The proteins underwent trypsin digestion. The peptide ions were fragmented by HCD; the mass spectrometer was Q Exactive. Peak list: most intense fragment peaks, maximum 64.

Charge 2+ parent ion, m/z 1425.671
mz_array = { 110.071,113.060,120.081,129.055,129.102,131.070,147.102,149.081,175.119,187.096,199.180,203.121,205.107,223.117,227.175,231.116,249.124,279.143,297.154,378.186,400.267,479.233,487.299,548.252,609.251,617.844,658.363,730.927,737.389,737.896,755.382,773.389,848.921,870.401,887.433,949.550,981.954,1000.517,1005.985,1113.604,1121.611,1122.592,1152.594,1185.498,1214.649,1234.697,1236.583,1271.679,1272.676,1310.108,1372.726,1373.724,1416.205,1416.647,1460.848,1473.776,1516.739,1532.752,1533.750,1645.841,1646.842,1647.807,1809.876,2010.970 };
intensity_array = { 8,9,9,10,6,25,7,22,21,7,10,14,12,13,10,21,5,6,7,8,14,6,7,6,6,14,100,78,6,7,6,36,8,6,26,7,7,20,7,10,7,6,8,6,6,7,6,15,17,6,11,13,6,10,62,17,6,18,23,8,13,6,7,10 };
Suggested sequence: MVFTSSADGGSYIC[+57.0215]TGTLLNN[+0.9840]GNSPKR at M+2
Probability correct: 0.90
Mods: carbamidomethylation on C14 and deamidation on N21
Calculated mass: 2847.3167 Da
Share of listed intensity explained: 52%
Neutral mass: 2849.327 Da (M+2 peak)
Explained peaks: {"120.081": "immonium F", "175.119": "y1", "199.180": "int. LL-CO", "203.121": "a2", "227.175": "int. LL", "231.116": "b2", "249.124": "int. FT", "378.186": "b3", "400.267": "y3", "479.233": "b4", "487.299": "y4", "548.252": "b5-H2O", "658.363": "y6", "755.382": "y7-H2O", "773.389": "y7", "870.401": "y8-NH3", "887.433": "y8", "1000.517": "y9", "1113.604": "y10", "1185.498": "b12-H2O", "1214.649": "y11", "1271.679": "y12", "1272.676": "y12 isotope", "1372.726": "y13", "1373.724": "y13 isotope", "1532.752": "y14", "1533.750": "y14 isotope", "1645.841": "y15", "1646.842": "y15 isotope"}